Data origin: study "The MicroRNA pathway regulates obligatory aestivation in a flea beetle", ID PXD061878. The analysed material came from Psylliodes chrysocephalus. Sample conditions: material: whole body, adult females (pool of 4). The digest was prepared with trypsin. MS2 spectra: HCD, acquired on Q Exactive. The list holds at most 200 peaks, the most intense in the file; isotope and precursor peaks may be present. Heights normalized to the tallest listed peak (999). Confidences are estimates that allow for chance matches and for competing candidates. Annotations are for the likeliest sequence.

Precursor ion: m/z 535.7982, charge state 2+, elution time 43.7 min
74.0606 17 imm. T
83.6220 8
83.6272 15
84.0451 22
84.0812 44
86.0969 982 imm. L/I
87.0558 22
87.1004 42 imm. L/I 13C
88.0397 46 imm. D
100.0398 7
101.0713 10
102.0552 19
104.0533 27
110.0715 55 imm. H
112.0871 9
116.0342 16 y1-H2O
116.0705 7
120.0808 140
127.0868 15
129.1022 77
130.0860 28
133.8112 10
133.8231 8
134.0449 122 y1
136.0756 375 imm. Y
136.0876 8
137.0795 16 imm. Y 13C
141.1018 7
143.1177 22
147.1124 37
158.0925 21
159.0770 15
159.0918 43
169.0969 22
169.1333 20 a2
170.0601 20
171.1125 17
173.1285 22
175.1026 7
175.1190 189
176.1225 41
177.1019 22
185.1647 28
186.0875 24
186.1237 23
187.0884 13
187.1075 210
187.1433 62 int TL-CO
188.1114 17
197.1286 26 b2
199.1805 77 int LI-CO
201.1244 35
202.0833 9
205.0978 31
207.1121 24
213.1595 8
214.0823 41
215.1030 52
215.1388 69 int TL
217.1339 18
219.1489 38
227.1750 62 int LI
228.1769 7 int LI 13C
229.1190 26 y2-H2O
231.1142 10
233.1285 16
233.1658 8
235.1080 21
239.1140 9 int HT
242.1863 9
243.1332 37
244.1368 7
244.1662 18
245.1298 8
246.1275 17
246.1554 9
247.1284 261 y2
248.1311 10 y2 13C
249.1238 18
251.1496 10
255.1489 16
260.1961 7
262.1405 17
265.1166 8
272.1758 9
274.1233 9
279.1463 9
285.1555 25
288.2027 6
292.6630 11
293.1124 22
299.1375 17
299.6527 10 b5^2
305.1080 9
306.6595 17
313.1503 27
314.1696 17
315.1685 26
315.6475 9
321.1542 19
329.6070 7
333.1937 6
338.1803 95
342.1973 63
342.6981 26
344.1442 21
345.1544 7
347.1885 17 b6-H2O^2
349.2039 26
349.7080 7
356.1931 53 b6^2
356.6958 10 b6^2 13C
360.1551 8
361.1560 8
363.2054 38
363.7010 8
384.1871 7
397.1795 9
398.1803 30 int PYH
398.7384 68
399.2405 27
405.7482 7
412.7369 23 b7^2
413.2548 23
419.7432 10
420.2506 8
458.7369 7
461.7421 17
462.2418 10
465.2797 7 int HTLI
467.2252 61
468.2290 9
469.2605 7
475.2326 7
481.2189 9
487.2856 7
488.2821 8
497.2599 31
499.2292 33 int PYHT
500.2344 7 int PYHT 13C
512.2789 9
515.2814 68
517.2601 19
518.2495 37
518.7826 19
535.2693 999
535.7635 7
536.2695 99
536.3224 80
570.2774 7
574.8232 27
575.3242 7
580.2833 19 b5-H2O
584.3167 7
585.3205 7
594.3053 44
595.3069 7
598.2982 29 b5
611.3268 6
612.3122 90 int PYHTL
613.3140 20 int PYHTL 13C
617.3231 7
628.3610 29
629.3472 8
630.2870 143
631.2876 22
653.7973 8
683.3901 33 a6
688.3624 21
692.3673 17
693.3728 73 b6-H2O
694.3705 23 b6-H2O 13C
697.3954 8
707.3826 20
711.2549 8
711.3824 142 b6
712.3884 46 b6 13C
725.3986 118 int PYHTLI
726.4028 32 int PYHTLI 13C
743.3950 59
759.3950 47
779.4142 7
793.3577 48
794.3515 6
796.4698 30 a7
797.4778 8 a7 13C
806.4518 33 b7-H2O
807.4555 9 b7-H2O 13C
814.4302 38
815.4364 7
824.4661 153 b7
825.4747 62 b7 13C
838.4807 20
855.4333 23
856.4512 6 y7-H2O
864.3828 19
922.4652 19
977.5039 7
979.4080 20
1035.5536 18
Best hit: VPYHTLILD (firm, 98%)
Mods: none; Chemical formula: C51H79N11O14; Calculated monoisotopic mass: 1069.5808 Da; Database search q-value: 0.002; Protein's organism: Psylliodes chrysocephalus; Precursor neutral mass: 1069.582 Da
Probably co-isolated: KGESLLDAYYEYR (3+, m/z 536.26): y1 175.1190, b2 186.1237, b3 315.1685, y2 338.1803, y3 467.2252, b5 515.2814, y4 630.2870, b7 743.3950, b8 814.4302, y6 864.3828